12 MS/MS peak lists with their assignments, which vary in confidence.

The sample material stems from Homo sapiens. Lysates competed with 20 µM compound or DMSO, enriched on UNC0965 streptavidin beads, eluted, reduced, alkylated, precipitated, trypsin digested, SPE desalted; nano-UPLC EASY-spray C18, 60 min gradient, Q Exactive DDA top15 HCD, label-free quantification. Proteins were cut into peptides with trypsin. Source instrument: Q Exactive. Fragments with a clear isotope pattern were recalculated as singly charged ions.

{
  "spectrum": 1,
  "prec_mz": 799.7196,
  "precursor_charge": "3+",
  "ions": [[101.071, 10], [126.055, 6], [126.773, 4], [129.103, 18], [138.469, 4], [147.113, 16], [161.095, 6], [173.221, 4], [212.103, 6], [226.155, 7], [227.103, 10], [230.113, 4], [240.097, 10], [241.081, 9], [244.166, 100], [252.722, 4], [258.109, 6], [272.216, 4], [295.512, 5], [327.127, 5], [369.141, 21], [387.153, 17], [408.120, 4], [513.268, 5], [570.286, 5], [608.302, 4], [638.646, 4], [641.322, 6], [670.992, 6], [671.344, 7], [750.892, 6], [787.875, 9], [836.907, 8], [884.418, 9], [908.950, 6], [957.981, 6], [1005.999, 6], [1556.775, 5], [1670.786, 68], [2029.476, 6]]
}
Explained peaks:
| m/z | ion |
|---|---|
| 147.11 | y1 |
| 244.17 | y2 |
| 513.27 | y5 |
| 570.29 | y6 |
| 641.32 | y7 |
| 908.95 | y19++ |
| 1006.00 | y21++ |
| 258.11 | b2 |
| 387.15 | b3 |
| 129.10 | y1-H2O |
| 226.16 | y2-H2O |
| 240.10 | b2-H2O |
| 241.08 | b2-NH3 |
| 369.14 | b3-H2O |
| 101.07 | a1 |
| 230.11 | a2 |
| 212.10 | GPG internal |
| 227.10 | EP internal |
| 327.13 | GPGD internal |
Proposed sequence: QEEPPPGPQRPDQSAAAAGPGDPK
Confidence: fairly high
Calculated monoisotopic mass: 2396.1357 Da | Mass error: +0.5 ppm | Intensity explained: 60% | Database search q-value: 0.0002 | Species: Homo sapiens

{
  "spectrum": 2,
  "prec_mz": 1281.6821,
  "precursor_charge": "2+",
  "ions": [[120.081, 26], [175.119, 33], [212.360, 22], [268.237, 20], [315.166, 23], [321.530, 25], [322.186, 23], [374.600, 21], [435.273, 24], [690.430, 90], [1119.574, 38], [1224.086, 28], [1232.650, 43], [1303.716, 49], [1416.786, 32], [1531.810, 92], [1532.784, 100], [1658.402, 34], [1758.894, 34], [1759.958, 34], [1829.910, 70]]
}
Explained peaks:
| m/z | ion |
|---|---|
| 175.12 | y1 |
| 322.19 | y2 |
| 435.27 | y3 |
| 690.43 | y6 |
| 1119.57 | y10 |
| 1232.65 | y11 |
| 1303.72 | y12 |
| 1416.79 | y13 |
| 1531.81 | y14 |
| 315.17 | b3 |
| 120.08 | imm. F |
Proposed sequence: VNTFSALANIDLALEQGDALALFR
Confidence: fairly high
Calculated monoisotopic mass: 2561.3490 Da | Mass error: +0.3 ppm | Intensity explained: 55% | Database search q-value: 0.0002 | Species: Homo sapiens

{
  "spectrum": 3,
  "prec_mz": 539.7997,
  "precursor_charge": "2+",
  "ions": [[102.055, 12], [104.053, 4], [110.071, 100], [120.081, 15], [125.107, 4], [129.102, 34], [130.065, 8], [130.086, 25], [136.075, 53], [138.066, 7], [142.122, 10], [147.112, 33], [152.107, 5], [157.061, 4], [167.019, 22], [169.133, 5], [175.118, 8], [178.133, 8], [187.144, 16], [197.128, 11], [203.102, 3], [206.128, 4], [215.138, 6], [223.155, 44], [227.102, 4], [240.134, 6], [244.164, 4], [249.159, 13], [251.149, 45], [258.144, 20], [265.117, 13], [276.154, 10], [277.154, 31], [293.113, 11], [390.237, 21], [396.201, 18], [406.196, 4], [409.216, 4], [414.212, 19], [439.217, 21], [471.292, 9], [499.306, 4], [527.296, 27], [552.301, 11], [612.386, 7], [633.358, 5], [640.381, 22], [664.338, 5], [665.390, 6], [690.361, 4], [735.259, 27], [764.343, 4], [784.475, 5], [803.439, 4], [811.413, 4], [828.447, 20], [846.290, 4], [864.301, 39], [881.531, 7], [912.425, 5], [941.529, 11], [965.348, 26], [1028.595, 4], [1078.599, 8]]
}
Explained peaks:
| m/z | ion |
|---|---|
| 147.11 | y1 |
| 276.15 | y2 |
| 439.22 | y3 |
| 552.30 | y4 |
| 665.39 | y5 |
| 828.45 | y6 |
| 941.53 | y7 |
| 251.15 | b2 |
| 414.21 | b3 |
| 527.30 | b4 |
| 640.38 | b5 |
| 803.44 | b6 |
| 129.10 | y1-H2O |
| 130.09 | y1-NH3 |
| 258.14 | y2-H2O |
| 811.41 | y6-NH3 |
| 396.20 | b3-H2O |
| 223.16 | a2 |
| 612.39 | a5 |
| 249.16 | LY-CO internal |
| 265.12 | YE-CO internal |
| 277.15 | LY internal |
| 293.11 | YE internal |
| 390.24 | LYL internal |
| 406.20 | LYE internal |
| 102.06 | imm. E |
| 110.07 | imm. H |
| 136.08 | imm. Y |
Proposed sequence: HLYLLYEK
Confidence: high
Calculated monoisotopic mass: 1077.5859 Da | Mass error: -1.0 ppm | Intensity explained: 67% | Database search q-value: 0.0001 | Species: Homo sapiens

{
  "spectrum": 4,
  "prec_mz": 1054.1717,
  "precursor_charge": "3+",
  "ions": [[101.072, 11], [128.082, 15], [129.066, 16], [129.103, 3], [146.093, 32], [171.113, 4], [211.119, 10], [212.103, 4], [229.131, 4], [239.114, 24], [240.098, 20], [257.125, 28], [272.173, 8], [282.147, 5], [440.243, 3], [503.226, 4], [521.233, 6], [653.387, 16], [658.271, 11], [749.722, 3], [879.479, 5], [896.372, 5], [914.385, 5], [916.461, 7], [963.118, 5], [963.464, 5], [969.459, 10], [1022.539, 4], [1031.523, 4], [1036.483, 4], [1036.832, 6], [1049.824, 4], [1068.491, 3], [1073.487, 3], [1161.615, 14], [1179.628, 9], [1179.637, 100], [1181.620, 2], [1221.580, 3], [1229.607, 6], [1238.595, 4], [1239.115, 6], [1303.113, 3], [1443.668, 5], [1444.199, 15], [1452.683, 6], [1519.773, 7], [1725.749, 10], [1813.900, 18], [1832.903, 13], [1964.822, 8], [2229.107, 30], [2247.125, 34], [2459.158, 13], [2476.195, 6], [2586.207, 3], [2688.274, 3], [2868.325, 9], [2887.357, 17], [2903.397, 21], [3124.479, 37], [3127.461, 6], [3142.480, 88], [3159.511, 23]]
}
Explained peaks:
| m/z | ion |
|---|---|
| 272.17 | y2 |
| 653.39 | y5 |
| 879.48 | y7 |
| 440.24 | y7++ |
| 1179.64 | y10 |
| 1519.77 | y14 |
| 916.46 | y17++ |
| 2247.13 | y21 |
| 2476.20 | y24 |
| 1238.60 | y24++ |
| 1452.68 | y28++ |
| 257.13 | b2 |
| 914.39 | b9 |
| 1161.62 | y10-H2O |
| 1813.90 | y17-H2O |
| 2229.11 | y21-H2O |
| 2459.16 | y24-NH3 |
| 2688.27 | y26-H2O |
| 2887.36 | y28-NH3 |
| 239.11 | b2-H2O |
| 240.10 | b2-NH3 |
| 896.37 | b9-H2O |
| 101.07 | a1 |
| 229.13 | a2 |
Proposed sequence: QQPTTEGGDGETKPSQGPADGSRPEPQRPR
Confidence: fairly high
Calculated monoisotopic mass: 3159.4929 Da | Mass error: +0.1 ppm | Intensity explained: 47% | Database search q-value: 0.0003 | Species: Homo sapiens

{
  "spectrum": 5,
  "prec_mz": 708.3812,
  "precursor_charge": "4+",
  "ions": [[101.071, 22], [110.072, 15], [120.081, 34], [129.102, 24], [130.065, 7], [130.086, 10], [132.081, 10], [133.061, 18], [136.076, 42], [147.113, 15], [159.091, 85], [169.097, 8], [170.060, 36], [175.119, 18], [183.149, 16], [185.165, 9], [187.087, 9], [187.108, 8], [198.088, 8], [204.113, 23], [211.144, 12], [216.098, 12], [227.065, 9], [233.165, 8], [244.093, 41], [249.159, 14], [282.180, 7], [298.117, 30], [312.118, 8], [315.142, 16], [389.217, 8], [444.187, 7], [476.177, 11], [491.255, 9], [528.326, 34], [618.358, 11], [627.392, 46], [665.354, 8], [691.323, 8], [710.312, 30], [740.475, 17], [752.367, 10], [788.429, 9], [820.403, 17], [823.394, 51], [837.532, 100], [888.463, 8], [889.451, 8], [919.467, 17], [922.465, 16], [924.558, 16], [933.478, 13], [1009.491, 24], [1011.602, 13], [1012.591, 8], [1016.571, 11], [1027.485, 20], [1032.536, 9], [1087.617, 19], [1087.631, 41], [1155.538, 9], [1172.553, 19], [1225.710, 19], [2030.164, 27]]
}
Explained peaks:
| m/z | ion |
|---|---|
| 147.11 | y1 |
| 528.33 | y5 |
| 627.39 | y6 |
| 740.48 | y7 |
| 837.53 | y8 |
| 924.56 | y9 |
| 1011.60 | y10 |
| 1225.71 | y12 |
| 2030.16 | y19 |
| 315.14 | b2 |
| 444.19 | b3 |
| 129.10 | y1-H2O |
| 130.09 | y1-NH3 |
| 298.12 | b2-NH3 |
| 282.18 | PAL internal |
| 101.07 | imm. Q |
| 110.07 | imm. H |
| 159.09 | imm. W |
Proposed sequence: WQEAASQPALWHTVTLSSPLVGRPAK
Confidence: fairly high
Calculated monoisotopic mass: 2829.4926 Da | Mass error: +1.1 ppm | Intensity explained: 40% | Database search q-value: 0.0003 | Species: Homo sapiens

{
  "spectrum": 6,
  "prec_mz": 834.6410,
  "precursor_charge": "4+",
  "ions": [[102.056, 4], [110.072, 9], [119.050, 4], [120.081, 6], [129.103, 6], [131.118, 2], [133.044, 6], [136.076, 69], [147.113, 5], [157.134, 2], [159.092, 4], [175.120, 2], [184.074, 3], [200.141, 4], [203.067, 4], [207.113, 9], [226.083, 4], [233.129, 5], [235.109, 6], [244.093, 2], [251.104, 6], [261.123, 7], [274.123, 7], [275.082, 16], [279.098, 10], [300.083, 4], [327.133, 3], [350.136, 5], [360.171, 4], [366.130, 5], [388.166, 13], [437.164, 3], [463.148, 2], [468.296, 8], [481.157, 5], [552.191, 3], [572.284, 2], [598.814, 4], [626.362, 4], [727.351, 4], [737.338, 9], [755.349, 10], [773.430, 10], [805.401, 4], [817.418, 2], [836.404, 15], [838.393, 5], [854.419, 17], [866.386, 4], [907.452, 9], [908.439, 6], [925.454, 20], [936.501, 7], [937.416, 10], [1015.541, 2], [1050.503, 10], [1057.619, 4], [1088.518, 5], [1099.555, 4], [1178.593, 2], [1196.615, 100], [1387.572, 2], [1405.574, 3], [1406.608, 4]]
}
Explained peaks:
| m/z | ion |
|---|---|
| 147.11 | y1 |
| 468.30 | y4 |
| 626.36 | y6 |
| 773.43 | y7 |
| 936.50 | y8 |
| 1099.56 | y9 |
| 1196.62 | y10 |
| 598.81 | y10++ |
| 244.09 | b2 |
| 755.35 | b7 |
| 854.42 | b8 |
| 925.45 | b9 |
| 1088.52 | b10 |
| 129.10 | y1-H2O |
| 1178.59 | y10-H2O |
| 226.08 | b2-H2O |
| 737.34 | b7-H2O |
| 836.40 | b8-H2O |
| 907.45 | b9-H2O |
| 908.44 | b9-NH3 |
| 102.06 | a1 |
| 727.35 | a7 |
| 203.07 | DS internal |
| 207.11 | AY-CO internal |
| 233.13 | PY-CO internal |
| 235.11 | AY internal |
| 251.10 | YD-CO internal |
| 261.12 | PY internal |
| 274.12 | LC[Carbamidomethyl] internal |
| 275.08 | C[Carbamidomethyl]N internal |
| 279.10 | YD internal |
| 327.13 | YY internal |
| 350.14 | AYD internal |
| 366.13 | YDS internal |
| 388.17 | LC[Carbamidomethyl]N internal |
| 437.16 | AYDS internal |
| 481.16 | YDSD internal |
| 110.07 | imm. H |
| 120.08 | imm. F |
| 133.04 | imm. C(cam) |
| 136.08 | imm. Y |
Proposed sequence: ENGFHGLVAYDSDYALC[Carbamidomethyl]NIPYYFSAHALK
Confidence: fairly high
Calculated monoisotopic mass: 3334.5393 Da | Mass error: -1.3 ppm | Intensity explained: 84% | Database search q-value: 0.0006 | Species: Homo sapiens

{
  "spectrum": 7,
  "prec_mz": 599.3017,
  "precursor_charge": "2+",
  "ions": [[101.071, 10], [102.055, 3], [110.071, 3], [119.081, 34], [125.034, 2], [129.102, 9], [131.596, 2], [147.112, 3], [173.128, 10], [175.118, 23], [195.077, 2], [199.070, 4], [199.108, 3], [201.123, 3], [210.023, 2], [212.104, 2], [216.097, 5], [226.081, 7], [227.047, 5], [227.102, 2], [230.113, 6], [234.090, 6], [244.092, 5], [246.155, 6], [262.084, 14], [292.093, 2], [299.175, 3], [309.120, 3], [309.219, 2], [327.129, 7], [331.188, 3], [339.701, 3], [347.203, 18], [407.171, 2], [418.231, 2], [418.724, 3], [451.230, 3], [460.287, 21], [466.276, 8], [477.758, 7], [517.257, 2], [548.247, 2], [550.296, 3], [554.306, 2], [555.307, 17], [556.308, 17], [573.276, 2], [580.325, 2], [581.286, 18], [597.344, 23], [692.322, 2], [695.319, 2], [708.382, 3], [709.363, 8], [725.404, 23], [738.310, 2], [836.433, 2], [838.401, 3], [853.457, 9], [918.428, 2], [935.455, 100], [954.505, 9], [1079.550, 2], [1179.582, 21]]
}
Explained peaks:
| m/z | ion |
|---|---|
| 175.12 | y1 |
| 246.16 | y2 |
| 347.20 | y3 |
| 460.29 | y4 |
| 597.34 | y5 |
| 299.18 | y5++ |
| 725.40 | y6 |
| 853.46 | y7 |
| 954.51 | y8 |
| 477.76 | y8++ |
| 244.09 | b2 |
| 738.31 | b6 |
| 580.33 | y5-NH3 |
| 708.38 | y6-NH3 |
| 836.43 | y7-NH3 |
| 418.23 | y7-H2O++ |
| 418.72 | y7-NH3++ |
| 226.08 | b2-H2O |
| 327.13 | b3-H2O |
| 102.06 | a1 |
| 216.10 | a2 |
| 101.07 | imm. Q |
| 110.07 | imm. H |
Proposed sequence: ENTQQHITAR
Confidence: high
Calculated monoisotopic mass: 1196.5898 Da | Mass error: -0.8 ppm | Intensity explained: 37% | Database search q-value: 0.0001 | Species: Homo sapiens

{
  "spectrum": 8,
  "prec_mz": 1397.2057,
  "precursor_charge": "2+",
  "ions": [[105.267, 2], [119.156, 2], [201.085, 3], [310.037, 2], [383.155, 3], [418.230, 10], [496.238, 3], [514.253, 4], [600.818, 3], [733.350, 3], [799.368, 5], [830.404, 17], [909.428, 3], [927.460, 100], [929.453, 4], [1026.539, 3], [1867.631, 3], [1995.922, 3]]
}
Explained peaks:
| m/z | ion |
|---|---|
| 418.23 | y4 |
| 733.35 | y7 |
| 830.40 | y8 |
| 927.46 | y9 |
| 1026.54 | y10 |
| 201.09 | b2 |
| 514.25 | b5 |
| 383.16 | b4-H2O |
| 496.24 | b5-H2O |
Proposed sequence: EAEALLQSMGLTPESPIVPPPMSPSSK
Confidence: fairly high
Calculated monoisotopic mass: 2792.3976 Da | Mass error: -0.3 ppm | Intensity explained: 84% | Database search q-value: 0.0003 | Species: Homo sapiens

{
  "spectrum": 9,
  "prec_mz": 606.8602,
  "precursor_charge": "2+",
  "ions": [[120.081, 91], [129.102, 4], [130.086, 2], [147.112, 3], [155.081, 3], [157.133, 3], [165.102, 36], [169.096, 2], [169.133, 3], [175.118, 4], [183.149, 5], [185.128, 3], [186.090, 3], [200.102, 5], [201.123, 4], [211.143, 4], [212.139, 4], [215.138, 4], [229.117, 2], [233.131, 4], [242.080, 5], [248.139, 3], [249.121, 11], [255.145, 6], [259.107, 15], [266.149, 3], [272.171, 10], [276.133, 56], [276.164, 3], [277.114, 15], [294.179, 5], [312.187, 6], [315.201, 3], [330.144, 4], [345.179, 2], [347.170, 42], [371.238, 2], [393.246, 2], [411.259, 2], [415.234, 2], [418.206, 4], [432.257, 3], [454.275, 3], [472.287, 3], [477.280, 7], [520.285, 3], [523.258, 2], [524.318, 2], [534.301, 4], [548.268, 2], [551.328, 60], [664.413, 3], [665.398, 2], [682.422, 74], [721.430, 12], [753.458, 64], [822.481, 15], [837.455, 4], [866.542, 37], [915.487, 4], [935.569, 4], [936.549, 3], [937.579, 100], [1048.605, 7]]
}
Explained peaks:
| m/z | ion |
|---|---|
| 175.12 | y1 |
| 272.17 | y2 |
| 371.24 | y3 |
| 472.29 | y4 |
| 682.42 | y6 |
| 753.46 | y7 |
| 866.54 | y8 |
| 937.58 | y9 |
| 276.13 | b2 |
| 347.17 | b3 |
| 255.15 | y2-NH3 |
| 454.28 | y4-H2O |
| 664.41 | y6-H2O |
| 665.40 | y6-NH3 |
| 1048.61 | y10-NH3 |
| 524.32 | y10-H2O++ |
| 259.11 | b2-NH3 |
| 330.14 | b3-NH3 |
| 248.14 | a2 |
| 157.13 | AI-CO internal |
| 169.10 | AP internal |
| 183.15 | PL-CO internal |
| 185.13 | AI internal |
| 200.10 | QA internal |
| 201.12 | TV internal |
| 211.14 | PL internal |
| 215.14 | LT internal |
| 411.26 | PLTV internal |
| 120.08 | imm. F |
Proposed sequence: FQAIAPLTVPR
Confidence: high
Calculated monoisotopic mass: 1211.7026 Da | Mass error: +2.6 ppm | Intensity explained: 69% | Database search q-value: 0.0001 | Species: Homo sapiens

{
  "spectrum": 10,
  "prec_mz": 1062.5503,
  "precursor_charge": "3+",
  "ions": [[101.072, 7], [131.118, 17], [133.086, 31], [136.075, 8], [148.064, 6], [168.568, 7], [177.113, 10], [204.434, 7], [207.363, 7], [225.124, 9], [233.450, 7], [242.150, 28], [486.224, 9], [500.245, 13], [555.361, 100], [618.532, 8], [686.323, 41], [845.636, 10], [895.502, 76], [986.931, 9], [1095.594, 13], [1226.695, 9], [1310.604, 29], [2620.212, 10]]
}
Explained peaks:
| m/z | ion |
|---|---|
| 555.36 | y5 |
| 895.50 | y8 |
| 242.15 | b2 |
| 486.22 | b4 |
| 225.12 | b2-NH3 |
| 101.07 | imm. Q |
| 136.08 | imm. Y |
Proposed sequence: LQDEYDSVLYSIVDLHSITVPQDPAVLR
Confidence: low

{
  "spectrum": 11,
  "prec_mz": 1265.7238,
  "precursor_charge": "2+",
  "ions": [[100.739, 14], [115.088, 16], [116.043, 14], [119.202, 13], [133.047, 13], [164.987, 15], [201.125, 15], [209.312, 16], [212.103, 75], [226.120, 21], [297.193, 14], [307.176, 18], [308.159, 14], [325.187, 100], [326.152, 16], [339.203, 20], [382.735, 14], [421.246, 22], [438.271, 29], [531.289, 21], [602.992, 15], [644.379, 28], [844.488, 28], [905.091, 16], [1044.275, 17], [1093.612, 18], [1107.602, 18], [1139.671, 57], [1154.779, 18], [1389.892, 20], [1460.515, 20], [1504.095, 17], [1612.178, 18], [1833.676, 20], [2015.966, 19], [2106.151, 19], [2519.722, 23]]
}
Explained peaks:
| m/z | ion |
|---|---|
| 531.29 | y7 |
| 644.38 | y8 |
| 844.49 | y10 |
| 1139.67 | y13 |
| 212.10 | b2 |
| 325.19 | b3 |
| 438.27 | b4 |
| 307.18 | b3-H2O |
| 308.16 | b3-NH3 |
| 421.25 | b4-NH3 |
| 297.19 | a3 |
| 201.13 | SL internal |
Proposed sequence: NPLLPSPFGAGGLGLPVVSLLAGAAGGK
Confidence: fairly high
Calculated monoisotopic mass: 2529.4319 Da | Mass error: +0.5 ppm | Intensity explained: 49% | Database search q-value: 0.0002 | Species: Homo sapiens

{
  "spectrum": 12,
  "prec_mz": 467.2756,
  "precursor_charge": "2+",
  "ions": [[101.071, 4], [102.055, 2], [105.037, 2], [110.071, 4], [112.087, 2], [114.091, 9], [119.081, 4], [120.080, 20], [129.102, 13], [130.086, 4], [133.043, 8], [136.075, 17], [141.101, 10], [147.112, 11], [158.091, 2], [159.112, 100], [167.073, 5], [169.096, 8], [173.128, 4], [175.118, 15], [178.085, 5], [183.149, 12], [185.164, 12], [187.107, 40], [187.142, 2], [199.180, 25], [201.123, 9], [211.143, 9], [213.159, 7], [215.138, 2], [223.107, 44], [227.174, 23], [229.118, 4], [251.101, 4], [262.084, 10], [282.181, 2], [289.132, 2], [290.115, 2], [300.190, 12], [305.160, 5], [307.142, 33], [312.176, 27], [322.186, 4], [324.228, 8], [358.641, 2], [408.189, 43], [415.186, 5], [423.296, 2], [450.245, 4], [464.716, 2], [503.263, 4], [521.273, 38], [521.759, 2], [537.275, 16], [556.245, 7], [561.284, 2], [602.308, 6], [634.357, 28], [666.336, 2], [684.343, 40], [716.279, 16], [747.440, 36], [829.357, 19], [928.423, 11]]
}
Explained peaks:
| m/z | ion |
|---|---|
| 147.11 | y1 |
| 307.14 | y2 |
| 408.19 | y3 |
| 521.27 | y4 |
| 634.36 | y5 |
| 747.44 | y6 |
| 187.11 | b2 |
| 300.19 | b3 |
| 129.10 | y1-H2O |
| 130.09 | y1-NH3 |
| 289.13 | y2-H2O |
| 290.12 | y2-NH3 |
| 503.26 | y4-H2O |
| 169.10 | b2-H2O |
| 282.18 | b3-H2O |
| 159.11 | a2 |
| 185.16 | VL-CO internal |
| 187.14 | IT-CO internal |
| 199.18 | LL-CO internal |
| 213.16 | VL internal |
| 215.14 | IT internal |
| 227.17 | LL internal |
| 262.08 | TC[Carbamidomethyl] internal |
| 133.04 | imm. C(cam) |
Proposed sequence: SVLLITC[Carbamidomethyl]K
Confidence: high
Calculated monoisotopic mass: 932.5365 Da | Mass error: +0.2 ppm | Intensity explained: 56% | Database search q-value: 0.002 | Species: Homo sapiens